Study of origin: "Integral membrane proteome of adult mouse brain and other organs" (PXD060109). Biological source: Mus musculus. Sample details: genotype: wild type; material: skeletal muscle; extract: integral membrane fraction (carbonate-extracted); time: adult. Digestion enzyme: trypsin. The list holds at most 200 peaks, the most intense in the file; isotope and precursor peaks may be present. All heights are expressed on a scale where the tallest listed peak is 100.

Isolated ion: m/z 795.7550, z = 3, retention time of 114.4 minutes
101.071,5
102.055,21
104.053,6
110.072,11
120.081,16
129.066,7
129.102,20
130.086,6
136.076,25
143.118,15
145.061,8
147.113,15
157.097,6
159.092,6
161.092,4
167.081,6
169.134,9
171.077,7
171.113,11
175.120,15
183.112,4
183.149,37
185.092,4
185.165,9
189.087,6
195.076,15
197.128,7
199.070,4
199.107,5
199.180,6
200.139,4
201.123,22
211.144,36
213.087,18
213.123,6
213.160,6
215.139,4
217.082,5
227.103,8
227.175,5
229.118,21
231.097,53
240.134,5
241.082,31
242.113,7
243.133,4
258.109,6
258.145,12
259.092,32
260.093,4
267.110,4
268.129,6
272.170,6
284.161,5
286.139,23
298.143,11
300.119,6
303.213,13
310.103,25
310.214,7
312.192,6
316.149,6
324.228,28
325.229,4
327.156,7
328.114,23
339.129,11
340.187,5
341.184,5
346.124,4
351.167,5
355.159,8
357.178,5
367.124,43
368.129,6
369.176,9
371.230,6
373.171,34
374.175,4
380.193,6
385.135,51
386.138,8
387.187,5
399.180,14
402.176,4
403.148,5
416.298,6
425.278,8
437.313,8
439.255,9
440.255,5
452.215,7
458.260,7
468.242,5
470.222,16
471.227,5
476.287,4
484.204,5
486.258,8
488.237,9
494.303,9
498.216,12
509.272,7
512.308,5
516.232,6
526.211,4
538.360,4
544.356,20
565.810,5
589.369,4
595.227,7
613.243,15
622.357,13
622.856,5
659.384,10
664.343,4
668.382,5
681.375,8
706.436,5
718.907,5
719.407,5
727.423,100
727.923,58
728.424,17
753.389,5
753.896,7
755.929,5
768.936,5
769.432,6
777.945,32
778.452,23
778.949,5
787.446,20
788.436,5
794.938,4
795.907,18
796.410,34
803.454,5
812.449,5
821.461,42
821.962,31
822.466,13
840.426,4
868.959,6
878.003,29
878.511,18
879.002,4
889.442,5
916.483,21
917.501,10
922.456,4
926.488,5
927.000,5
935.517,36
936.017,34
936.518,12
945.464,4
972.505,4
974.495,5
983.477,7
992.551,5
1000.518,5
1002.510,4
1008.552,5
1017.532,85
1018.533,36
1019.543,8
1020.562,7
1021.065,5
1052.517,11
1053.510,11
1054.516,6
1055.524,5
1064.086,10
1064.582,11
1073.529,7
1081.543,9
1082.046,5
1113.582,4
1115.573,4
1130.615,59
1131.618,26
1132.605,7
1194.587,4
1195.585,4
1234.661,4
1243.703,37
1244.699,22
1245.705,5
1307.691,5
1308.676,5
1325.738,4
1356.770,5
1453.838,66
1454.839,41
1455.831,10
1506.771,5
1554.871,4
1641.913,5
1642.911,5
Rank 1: EESGLDLSTPILITEQDQIRK
Match confidence: 99%
Lower-ranked matches: none in contention
PTMs: none | Precursor mass error: -0.1 ppm | Matched intensity: 69% | Bonds covered: 18 of 20 | From protein: PGC-1 and ERR-induced regulator in muscle protein 1 (Perm1, Q149B8) | Position in protein: 245-265 | Protein's organism: Mus musculus | Neutral mass: 2384.243 Da
Peaks accounted for: y12(2+) = 727.42, y8 = 1017.53, y12 = 1453.84, y9 = 1130.62, y12(2+) 13C = 727.92, a2 = 231.10, b4-H2O = 385.14, y14(2+) = 821.46, y12 13C = 1454.84, y10 = 1243.70, PI-CO internal = 183.15, PI internal = 211.14, y16(2+) = 935.52, y8 13C = 1018.53, SGLD internal = 373.17, y16(2+) 13C = 936.02, y13(2+) = 777.95, b2 = 259.09, y14(2+) 13C = 821.96, b2-H2O = 241.08, y15(2+) = 878.00, PIL internal = 324.23, y9 13C = 1131.62, GLD internal = 286.14, y13(2+) 13C = 778.45, b3-H2O = 328.11, LS internal = 201.12, y10 13C = 1244.70, a1 = 102.06, y7 = 916.48, LD internal = 229.12, y6 = 787.45, y1-H2O = 129.10, y4 = 544.36, y15(2+) 13C = 878.51, y12(2+) 13C2 = 728.42, GL-CO internal = 143.12, y1 = 147.11, b6-H2O = 613.24, y14(2+) 13C2 = 822.47, y10(2+) = 622.36, y2 = 303.21, b5-H2O = 498.22, y16(2+) 13C2 = 936.52, SGL internal = 258.15, GL internal = 171.11, y19(2+) 13C = 1064.58, y5 = 659.38, y12 13C2 = 1455.83, y19(2+) = 1064.09, a5 = 488.24, PILI internal = 437.31, y8 13C2 = 1019.54, TPIL internal = 425.28, SG internal = 145.06, b4-H2O 13C = 386.14, IT-H2O internal = 197.13, ST-H2O internal = 171.08, y8(2+) = 509.27, y18(2+) = 1020.56, y6-H2O = 769.43, DLS internal = 316.15, y3 = 416.30, y1-NH3 = 130.09, ST internal = 189.09, TPI internal = 312.19, EQ internal = 258.11, IL-CO internal = 199.18, b5 = 516.23, y14 = 1641.91, y13-H2O(2+) = 768.94, immonium Q = 101.07, TP internal = 199.11, y18(2+) 13C = 1021.07, y9(2+) = 565.81, ES internal = 217.08, ESGL internal = 387.19, y13(2+) 13C2 = 778.95, y10 13C2 = 1245.71, y10(2+) 13C = 622.86, IL internal = 227.18, y14 13C = 1642.91, b4 = 403.15, y12-NH3(2+) 13C = 719.41, y12-NH3(2+) = 718.91, DQI internal = 357.18, SGL-H2O internal = 240.13, y14-H2O(2+) = 812.45, ST-CO internal = 161.09, y13 = 1554.87, IT internal = 215.14, PILIT internal = 538.36, y9-NH3 = 1113.58, y3-NH3(2+) = 200.14, b3 = 346.12, b2 13C = 260.09, ES-H2O internal = 199.07, LS-H2O internal = 183.11, SGLD internal 13C = 374.18, PIL internal 13C = 325.23